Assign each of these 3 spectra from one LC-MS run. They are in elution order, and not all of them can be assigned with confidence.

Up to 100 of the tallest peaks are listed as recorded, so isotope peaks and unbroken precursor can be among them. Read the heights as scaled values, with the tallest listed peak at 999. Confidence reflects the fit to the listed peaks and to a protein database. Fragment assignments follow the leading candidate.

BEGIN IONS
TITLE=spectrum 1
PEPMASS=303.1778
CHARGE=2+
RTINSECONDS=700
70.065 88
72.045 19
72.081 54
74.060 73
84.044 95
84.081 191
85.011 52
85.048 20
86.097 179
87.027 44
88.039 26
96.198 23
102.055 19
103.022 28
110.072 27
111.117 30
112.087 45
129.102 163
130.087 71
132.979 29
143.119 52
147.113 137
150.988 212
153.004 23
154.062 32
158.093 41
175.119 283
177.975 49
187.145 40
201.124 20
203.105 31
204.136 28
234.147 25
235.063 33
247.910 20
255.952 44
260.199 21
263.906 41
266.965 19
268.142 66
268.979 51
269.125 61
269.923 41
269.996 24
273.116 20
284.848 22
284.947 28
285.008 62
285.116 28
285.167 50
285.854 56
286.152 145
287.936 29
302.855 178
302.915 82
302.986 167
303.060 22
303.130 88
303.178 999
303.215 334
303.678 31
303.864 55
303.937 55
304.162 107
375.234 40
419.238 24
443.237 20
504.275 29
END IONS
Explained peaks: no assignments
Top candidate: no peptide assigned

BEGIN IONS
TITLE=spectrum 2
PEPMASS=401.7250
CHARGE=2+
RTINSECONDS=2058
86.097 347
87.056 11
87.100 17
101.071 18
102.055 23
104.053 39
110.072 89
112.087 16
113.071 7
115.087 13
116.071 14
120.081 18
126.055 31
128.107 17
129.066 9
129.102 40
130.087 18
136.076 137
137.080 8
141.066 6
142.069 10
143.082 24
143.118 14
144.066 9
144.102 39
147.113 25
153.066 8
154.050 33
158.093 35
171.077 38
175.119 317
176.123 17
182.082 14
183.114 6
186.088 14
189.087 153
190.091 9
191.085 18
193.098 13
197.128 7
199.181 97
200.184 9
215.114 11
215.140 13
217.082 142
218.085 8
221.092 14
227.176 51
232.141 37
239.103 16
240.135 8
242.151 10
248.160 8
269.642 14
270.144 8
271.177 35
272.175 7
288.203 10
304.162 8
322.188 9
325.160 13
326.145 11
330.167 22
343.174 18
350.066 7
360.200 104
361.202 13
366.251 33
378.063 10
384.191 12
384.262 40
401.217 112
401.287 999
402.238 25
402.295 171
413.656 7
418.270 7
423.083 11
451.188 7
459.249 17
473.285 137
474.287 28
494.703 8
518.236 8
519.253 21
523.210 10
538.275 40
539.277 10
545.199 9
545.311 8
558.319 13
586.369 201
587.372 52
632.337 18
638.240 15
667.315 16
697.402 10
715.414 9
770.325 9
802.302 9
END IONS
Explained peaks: y_1 175.12, y_2 232.14, y_3 360.20, y_4 473.29, y_5 586.37, y_6 715.41, b_2 217.08, b_3 330.17, y_1-NH3 158.09, y_2-NH3 215.11, y_3-NH3 343.17, y_6-H2O 697.40, a_2 189.09, QG internal 186.09, LI-CO internal 199.18, LI internal 227.18, IQ internal 242.15, Imm-L/I 86.10, Imm-Q 101.07, Imm-E 102.06, Imm-R-NH3 112.09, Imm-L/I isotope 87.10, y_1 isotope 176.12, a_2 isotope 190.09, LI-CO internal isotope 200.18, b_2 isotope 218.09, y_3 isotope 361.20, y_4 isotope 474.29, y_5 isotope 587.37
Top candidate: SELIQGR
Assignment confidence: 95%
Calculated monoisotopic mass: 801.4345 Da
Cleavages seen: 6 of 6

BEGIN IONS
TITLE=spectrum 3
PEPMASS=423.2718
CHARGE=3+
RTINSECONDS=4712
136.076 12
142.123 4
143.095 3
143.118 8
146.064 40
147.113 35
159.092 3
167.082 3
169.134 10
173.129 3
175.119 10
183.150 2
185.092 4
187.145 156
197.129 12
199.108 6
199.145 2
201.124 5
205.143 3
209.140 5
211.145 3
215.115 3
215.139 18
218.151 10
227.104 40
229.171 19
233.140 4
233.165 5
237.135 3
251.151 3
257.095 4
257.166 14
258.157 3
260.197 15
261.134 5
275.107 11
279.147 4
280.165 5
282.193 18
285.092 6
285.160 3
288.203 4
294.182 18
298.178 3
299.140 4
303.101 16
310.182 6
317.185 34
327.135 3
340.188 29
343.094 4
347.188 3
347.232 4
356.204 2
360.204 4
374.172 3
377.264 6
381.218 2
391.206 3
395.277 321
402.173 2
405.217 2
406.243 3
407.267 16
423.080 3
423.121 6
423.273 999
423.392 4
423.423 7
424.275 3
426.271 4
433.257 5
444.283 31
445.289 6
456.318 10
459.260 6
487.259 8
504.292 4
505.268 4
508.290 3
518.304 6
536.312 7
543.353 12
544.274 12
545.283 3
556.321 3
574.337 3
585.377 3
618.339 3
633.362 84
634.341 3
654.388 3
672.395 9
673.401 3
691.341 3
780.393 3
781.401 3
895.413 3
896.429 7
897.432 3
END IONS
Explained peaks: no assignments
Top candidate: no reliable match

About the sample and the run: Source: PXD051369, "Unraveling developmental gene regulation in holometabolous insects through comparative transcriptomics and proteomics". Sample organism: Bombyx mori. Experimental condition: material: whole animal; time: pupa, day 3 post-pupation; stage: pupa. Digestion enzyme: trypsin. Data were collected with HCD fragmentation on Orbitrap Exploris 480.